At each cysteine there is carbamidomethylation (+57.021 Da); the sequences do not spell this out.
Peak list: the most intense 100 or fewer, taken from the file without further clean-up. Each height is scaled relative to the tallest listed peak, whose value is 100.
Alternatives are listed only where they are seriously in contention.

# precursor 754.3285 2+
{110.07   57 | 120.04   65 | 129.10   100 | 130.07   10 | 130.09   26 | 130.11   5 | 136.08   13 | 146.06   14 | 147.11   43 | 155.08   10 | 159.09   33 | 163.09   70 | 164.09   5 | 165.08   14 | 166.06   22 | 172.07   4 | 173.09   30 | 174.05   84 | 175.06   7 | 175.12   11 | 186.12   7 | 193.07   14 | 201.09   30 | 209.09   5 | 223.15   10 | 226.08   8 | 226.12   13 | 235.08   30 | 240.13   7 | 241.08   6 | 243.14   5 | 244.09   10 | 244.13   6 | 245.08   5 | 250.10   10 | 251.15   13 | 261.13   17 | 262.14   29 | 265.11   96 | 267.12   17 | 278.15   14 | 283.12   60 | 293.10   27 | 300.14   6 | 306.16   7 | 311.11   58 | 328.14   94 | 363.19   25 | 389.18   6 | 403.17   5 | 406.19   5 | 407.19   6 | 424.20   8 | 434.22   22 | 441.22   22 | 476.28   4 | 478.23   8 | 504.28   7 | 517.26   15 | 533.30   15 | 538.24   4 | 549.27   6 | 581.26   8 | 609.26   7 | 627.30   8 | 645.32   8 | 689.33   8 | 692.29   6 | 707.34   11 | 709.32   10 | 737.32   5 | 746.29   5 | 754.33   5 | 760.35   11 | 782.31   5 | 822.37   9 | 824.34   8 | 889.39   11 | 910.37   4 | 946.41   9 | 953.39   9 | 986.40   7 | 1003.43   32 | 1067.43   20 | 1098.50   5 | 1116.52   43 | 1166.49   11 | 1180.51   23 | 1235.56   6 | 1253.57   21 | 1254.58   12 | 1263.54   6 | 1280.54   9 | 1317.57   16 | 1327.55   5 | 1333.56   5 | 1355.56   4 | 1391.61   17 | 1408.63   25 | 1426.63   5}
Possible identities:
1) W[Trp->Kynurenin]HLNEDQM[Oxidation]ATDK (confidence 0.90)
Molecular formula: C62H94N18O24S; Monoisotopic mass: 1506.6409 Da; Matched intensity: 45%; Neutral mass: 1506.642 Da
Assignments: 110.07 immonium H, 129.10 y1-H2O, 130.09 y1-NH3, 130.11 y1-H2O iso1, 147.11 y1, 159.09 immonium W, 163.09 a1, 164.09 a1 iso1, 244.13 y2-H2O, 262.14 y2, 300.14 a2, 328.14 b2, 363.19 y3, 434.22 y4, 441.22 b3, 517.26 y5-CH4SO, 538.24 b4-NH3, 581.26 y5, 645.32 y6-CH4SO, 692.29 y6-NH3, 709.32 y6, 754.33 precursor++, 760.35 y7-CH4SO, 782.31 b6-NH3, 824.34 y7, 889.39 y8-CH4SO, 910.37 b7-NH3, 953.39 y8, 1003.43 y9-CH4SO, 1067.43 y9, 1116.52 y10-CH4SO, 1180.51 y10, 1253.57 y11-CH4SO, 1254.58 y11-CH4SO iso1, 1317.57 y11

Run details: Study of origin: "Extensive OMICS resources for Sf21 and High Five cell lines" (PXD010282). Species in the dataset: Spodoptera frugiperda and Trichoplusia ni. Recorded for this sample: strain: Sf21; material: cells; extract: tryptic peptides, high pH reversed-phase prefractionated; method: MaxQuant Andromeda peak list, HCD FTMS. Peptides were generated by digestion with trypsin. These are deconvoluted peaks, so an ion of higher charge, the precursor included, can appear at its 1+ m/z.